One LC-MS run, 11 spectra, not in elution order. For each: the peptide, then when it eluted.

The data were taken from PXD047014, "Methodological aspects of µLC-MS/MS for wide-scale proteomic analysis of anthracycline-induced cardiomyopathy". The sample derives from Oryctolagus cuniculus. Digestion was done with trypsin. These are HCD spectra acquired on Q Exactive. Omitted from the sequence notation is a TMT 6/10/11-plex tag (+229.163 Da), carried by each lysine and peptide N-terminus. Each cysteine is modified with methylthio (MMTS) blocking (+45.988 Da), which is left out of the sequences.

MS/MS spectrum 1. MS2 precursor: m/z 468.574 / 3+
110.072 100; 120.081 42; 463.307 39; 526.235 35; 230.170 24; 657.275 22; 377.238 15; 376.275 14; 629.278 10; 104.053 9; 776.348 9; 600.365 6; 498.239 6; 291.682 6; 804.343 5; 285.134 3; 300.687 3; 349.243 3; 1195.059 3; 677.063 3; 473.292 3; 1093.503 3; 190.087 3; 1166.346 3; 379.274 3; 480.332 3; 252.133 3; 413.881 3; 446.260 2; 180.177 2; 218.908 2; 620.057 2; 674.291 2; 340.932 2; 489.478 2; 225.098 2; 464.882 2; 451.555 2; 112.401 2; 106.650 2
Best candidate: FCMFHSK
Match confidence: 99%
Ions assigned: 104.053 imm(M), 110.072 imm(H), 120.081 imm(F), 225.098 internal HS, 230.170 whole tag, 285.134 internal FH, 291.682 y3-H2O²⁺, 300.687 y3²⁺, 349.243 a1, 376.275 y1, 377.238 b1, 463.307 y2, 498.239 a2, 526.235 b2, 600.365 y3, 629.278 a3, 657.275 b3, 776.348 a4, 804.343 b4
Retention time: 172.6 min

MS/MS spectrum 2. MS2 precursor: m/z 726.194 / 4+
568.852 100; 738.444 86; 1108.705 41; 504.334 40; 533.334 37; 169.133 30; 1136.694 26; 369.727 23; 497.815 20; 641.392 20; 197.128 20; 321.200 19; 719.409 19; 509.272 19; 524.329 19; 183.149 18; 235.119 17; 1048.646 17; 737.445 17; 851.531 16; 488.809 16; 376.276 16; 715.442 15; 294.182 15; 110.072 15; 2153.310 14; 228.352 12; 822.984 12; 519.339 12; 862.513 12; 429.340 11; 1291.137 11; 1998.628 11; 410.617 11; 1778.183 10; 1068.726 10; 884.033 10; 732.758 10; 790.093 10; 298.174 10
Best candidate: RPIPISTAAPPVQSPLPVIPHQK
Match confidence: 99%
Ions assigned: 110.072 imm(H), 169.133 internal PV-CO, 197.128 internal PV, 235.119 internal PH, 294.182 internal PPV, 298.174 internal PIS, 321.200 y3²⁺, 369.727 y4²⁺, 376.276 y1, 488.809 b7-H2O²⁺, 497.815 b7²⁺, 504.334 y2, 509.272 internal PPVQS, 524.329 y7²⁺, 533.334 b8²⁺, 568.852 b9²⁺, 641.392 y3, 715.442 b12²⁺, 738.444 y4, 822.984 b14²⁺, 851.531 y5, 862.513 b15-H2O²⁺, 1108.705 a9, 1136.694 b9
Retention time: 200.3 min

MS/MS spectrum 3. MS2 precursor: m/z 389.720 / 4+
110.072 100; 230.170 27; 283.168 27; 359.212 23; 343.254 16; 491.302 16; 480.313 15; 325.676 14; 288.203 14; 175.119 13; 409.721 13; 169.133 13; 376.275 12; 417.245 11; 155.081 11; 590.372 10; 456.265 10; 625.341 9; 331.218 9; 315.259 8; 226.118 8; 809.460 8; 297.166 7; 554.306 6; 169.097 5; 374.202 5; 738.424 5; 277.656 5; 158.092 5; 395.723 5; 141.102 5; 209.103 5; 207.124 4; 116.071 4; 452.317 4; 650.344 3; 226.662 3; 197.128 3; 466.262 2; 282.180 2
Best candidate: EPHGPALAHELR
Match confidence: 99%
Ions assigned: 110.072 imm(H), 141.102 internal PA-CO, 155.081 internal GP, 158.092 y1-NH3, 169.097 internal PA, 175.119 y1, 209.103 internal AH, 226.118 internal GPA, 230.170 whole tag, 277.656 y4²⁺, 282.180 internal PAL, 288.203 y2, 297.166 b3²⁺, 325.676 b4²⁺, 331.218 a1, 359.212 b1, 374.202 b5²⁺, 409.721 b6²⁺, 417.245 y3, 456.265 b2, 466.262 b7²⁺, 554.306 y4, 625.341 y5, 650.344 b4, 738.424 y6, 809.460 y7
Retention time: 98.7 min

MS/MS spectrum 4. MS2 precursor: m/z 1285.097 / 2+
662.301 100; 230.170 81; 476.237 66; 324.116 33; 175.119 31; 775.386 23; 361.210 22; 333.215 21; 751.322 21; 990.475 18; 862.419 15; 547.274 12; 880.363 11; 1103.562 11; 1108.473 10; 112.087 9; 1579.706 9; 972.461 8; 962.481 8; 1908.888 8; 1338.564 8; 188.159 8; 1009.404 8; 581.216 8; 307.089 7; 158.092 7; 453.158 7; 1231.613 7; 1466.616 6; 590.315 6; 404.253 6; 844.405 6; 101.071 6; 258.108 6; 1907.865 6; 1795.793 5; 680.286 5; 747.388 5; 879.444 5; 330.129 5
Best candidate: MDADLSQLQTEVEEAVQECR
Match confidence: 99%
Ions assigned: 101.071 imm(Q), 112.087 imm(R-NH3), 158.092 y1-NH3, 175.119 y1, 230.170 whole tag, 258.108 internal QE, 307.089 y2-NH3, 324.116 y2, 330.129 internal EEA, 333.215 a1, 361.210 b1, 453.158 y3, 476.237 b2, 547.274 b3, 581.216 y4, 662.301 b4, 680.286 y5, 747.388 a5, 751.322 y6, 775.386 b5, 844.405 b6-H2O, 862.419 b6, 880.363 y7, 962.481 a7, 972.461 b7-H2O, 990.475 b7, 1009.404 y8, 1103.562 b8, 1108.473 y9, 1231.613 b9, 1338.564 y11, 1466.616 y12, 1579.706 y13, 1907.865 y16
Retention time: 252.4 min

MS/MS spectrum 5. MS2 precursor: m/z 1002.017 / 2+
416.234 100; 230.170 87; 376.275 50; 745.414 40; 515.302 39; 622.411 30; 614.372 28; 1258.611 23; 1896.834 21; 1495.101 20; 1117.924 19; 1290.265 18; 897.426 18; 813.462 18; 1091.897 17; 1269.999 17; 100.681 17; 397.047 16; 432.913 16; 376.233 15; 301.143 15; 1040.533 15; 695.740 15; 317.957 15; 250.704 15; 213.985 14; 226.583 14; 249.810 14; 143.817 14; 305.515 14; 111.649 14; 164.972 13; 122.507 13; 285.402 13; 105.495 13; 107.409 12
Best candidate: ADVVMSMSTDDFVK
Match confidence: 99%
Ions assigned: 230.170 whole tag, 376.275 y1, 416.234 b2, 515.302 b3, 614.372 b4, 622.411 y3, 745.414 b5, 1040.533 y7, 1258.611 y9
Retention time: 204.2 min

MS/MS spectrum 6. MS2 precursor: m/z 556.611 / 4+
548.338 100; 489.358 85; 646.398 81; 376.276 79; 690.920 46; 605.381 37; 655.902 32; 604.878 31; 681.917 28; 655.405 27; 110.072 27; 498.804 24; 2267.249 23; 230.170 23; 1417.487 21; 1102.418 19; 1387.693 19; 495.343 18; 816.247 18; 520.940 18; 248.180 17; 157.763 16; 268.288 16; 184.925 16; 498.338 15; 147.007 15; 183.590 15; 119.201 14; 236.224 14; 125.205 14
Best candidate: KHGNTVLTALGAILK
Match confidence: 99%
Ions assigned: 110.072 imm(H), 230.170 whole tag, 376.276 y1, 489.358 y2, 498.804 b5²⁺, 548.338 b6²⁺, 604.878 b7²⁺, 605.381 b7²⁺+i, 646.398 b8-H2O²⁺, 655.405 b8²⁺, 655.902 b8²⁺+i, 681.917 b9-H2O²⁺, 690.920 b9²⁺
Retention time: 221.6 min

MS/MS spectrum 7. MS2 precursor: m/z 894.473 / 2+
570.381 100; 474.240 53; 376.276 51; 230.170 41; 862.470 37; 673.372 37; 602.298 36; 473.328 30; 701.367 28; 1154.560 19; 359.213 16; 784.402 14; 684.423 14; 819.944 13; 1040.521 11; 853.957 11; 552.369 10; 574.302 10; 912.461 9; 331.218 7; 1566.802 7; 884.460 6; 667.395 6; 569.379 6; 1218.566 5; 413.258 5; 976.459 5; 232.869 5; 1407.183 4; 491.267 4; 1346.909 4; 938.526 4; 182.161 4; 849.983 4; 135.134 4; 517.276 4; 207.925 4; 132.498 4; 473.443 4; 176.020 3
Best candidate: EDQVM[+15.9949]QQNPPK
Match confidence: 99%
Ions assigned: 230.170 whole tag, 331.218 a1, 359.213 b1, 376.276 y1, 473.328 y2, 474.240 b2, 552.369 y3-H2O, 570.381 y3, 574.302 a3, 602.298 b3, 667.395 y4-NH3, 673.372 a4, 684.423 y4, 701.367 b4, 784.402 b5-CH4SO, 862.470 precursor-CH4SO²⁺, 912.461 b6-CH4SO, 976.459 b6, 1040.521 b7-CH4SO, 1154.560 b8-CH4SO, 1218.566 b8
Retention time: 90.3 min

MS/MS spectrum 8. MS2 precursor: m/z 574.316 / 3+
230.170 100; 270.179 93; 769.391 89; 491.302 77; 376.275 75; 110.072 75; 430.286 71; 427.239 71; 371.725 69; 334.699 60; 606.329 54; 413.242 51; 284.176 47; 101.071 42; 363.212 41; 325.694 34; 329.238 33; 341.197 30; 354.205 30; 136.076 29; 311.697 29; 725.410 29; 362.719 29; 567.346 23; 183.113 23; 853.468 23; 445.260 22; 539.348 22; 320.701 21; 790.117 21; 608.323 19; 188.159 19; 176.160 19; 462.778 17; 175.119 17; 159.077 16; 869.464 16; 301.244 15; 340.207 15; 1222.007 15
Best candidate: VTHTGQVYDDK
Match confidence: 99%
Ions assigned: 101.071 imm(Q), 110.072 imm(H), 136.076 imm(Y), 159.077 internal TG, 230.170 whole tag, 284.176 b3²⁺, 301.244 a1, 325.694 b4-H2O²⁺, 329.238 b1, 334.699 b4²⁺, 354.205 b5-H2O²⁺, 363.212 b5²⁺, 376.275 y1, 427.239 b6²⁺, 430.286 b2, 491.302 y2, 539.348 a3, 567.346 b3, 606.329 y3, 725.410 b5, 769.391 y4, 853.468 b6
Retention time: 98.1 min

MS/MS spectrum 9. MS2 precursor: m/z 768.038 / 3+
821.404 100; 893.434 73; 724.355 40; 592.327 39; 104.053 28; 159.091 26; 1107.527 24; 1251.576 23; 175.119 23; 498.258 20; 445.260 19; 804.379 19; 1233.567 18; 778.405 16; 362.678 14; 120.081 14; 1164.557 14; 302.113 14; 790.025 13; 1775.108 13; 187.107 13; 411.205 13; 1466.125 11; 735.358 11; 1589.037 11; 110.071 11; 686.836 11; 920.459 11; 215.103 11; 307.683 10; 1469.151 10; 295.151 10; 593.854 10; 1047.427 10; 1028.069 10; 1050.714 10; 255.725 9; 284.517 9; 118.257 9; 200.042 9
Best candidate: NTFWDVDGSMVPPEWHR
Match confidence: 99%
Ions assigned: 104.053 imm(M), 110.071 imm(H), 120.081 imm(F), 159.091 imm(W), 175.119 y1, 187.107 internal DV-CO, 215.103 internal DV, 295.151 y2-NH3, 302.113 internal WD, 362.678 y5²⁺, 411.205 y6²⁺, 445.260 b2, 498.258 y3, 592.327 b3, 724.355 y5, 778.405 b4, 804.379 y6-NH3, 821.404 y6, 893.434 b5, 1107.527 b7, 1164.557 b8, 1233.567 b9-H2O, 1251.576 b9
Retention time: 205.2 min

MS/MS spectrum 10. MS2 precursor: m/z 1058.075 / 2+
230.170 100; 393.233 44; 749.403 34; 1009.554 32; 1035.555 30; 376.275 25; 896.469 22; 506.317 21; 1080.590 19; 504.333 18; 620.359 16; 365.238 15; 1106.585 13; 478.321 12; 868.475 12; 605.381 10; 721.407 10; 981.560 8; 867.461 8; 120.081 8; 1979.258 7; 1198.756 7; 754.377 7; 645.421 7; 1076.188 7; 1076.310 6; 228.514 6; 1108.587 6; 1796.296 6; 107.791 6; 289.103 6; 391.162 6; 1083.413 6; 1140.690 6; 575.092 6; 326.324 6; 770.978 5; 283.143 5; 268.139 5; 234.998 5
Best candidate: YINEFLAPALCTQK
Match confidence: 99%
Ions assigned: 120.081 imm(F), 230.170 whole tag, 365.238 a1, 376.275 y1, 391.162 internal NEF, 393.233 b1, 478.321 a2, 504.333 y2, 506.317 b2, 605.381 y3, 620.359 b3, 721.407 a4, 749.403 b4, 754.377 y4, 867.461 y5, 868.475 a5, 896.469 b5, 981.560 a6, 1009.554 b6, 1035.555 y7, 1080.590 b7, 1106.585 y8
Retention time: 243.1 min

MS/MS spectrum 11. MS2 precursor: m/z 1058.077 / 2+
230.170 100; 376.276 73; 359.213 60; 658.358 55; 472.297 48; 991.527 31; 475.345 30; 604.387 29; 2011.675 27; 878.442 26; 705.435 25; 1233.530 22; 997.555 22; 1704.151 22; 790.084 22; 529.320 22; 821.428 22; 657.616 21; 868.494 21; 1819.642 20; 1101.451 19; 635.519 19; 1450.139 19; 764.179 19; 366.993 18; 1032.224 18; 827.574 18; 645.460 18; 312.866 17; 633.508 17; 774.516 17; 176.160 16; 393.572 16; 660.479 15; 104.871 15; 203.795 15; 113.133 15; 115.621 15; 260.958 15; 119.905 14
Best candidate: ELGEYGLQQYTEVK
Match confidence: 99%
Ions assigned: 230.170 whole tag, 359.213 b1, 376.276 y1, 472.297 b2, 475.345 y2, 529.320 b3, 604.387 y3, 658.358 b4, 705.435 y4, 821.428 b5, 868.494 y5, 878.442 b6, 991.527 b7
Retention time: 183.7 min